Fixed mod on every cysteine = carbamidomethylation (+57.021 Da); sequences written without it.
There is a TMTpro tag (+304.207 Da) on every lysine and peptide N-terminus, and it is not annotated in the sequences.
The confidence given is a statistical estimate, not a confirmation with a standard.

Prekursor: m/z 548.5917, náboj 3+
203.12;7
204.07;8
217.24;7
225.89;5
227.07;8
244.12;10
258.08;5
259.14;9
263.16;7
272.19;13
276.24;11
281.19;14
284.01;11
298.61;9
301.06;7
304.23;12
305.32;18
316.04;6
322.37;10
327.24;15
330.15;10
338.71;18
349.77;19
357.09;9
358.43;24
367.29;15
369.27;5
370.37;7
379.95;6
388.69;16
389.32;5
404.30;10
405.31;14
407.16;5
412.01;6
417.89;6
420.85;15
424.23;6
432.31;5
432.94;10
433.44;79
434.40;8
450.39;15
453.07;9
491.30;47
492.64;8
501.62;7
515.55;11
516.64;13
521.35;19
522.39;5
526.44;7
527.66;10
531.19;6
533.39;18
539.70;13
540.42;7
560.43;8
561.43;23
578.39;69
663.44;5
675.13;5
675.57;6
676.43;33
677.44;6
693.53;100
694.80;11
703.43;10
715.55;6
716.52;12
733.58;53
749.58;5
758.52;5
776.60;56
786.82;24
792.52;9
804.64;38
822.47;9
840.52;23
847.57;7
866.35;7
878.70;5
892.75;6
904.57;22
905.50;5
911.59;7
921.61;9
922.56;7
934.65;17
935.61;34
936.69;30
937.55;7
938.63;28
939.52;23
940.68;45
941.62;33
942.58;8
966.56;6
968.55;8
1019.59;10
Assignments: 276.24 is y2 | 404.30 is y3 | 491.30 is y4 | 578.39 is y5 | 693.53 is y6 | 840.52 is y7 | 420.85 is y7++ | 911.59 is y8 | 968.55 is y9 | 433.44 is b1 | 676.43 is b3 | 733.58 is b4 | 804.64 is b5 | 560.43 is y5-H2O | 715.55 is b4-H2O | 716.52 is b4-NH3 | 533.39 is a2 or y10-H2O++ | 561.43 is b2 or y5-NH3 | 434.40 is b1 isotope | 677.44 is b3 isotope
Top hit: QQDGAM(ox)DSSQTR
How sure: 99%
PTMs: oxidation on M6 | Elemental formula: C57[13C]7H107N19[15N]2O27S | Calculated mass: 1642.7542 Da | Precursor mass error: -0.5 ppm | Intensity explained: 38% | Bonds covered: 9 of 11 | Protein: Calcium-transporting ATPase (Atp2b3, Q0VF55) | Position in protein: 308-319 | Organism: Mus musculus

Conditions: Species: Mus musculus. enzyme=trypsin. The spectra come from Orbitrap Eclipse, and fragmentation was by HCD. Fragment masses are of low resolution, good to about 0.5 m/z.